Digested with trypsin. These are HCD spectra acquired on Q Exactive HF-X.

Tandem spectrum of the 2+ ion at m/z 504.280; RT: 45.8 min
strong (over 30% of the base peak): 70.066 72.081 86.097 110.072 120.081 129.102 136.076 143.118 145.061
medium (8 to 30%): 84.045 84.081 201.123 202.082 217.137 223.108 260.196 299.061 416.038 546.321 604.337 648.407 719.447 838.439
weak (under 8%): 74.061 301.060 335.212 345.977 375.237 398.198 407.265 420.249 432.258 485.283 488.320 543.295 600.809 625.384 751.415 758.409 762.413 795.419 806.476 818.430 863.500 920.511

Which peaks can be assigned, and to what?
84.081 → K-17 immonium
86.097 → L/I immonium
120.081 → F immonium
129.102 → y1-18
145.061 → b2
202.082 → b3
260.196 → y2
407.265 → y3
648.407 → y6
719.447 → y7
806.476 → y8
863.500 → y9
920.511 → y10

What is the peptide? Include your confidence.
SGGSAGALFLK (99%)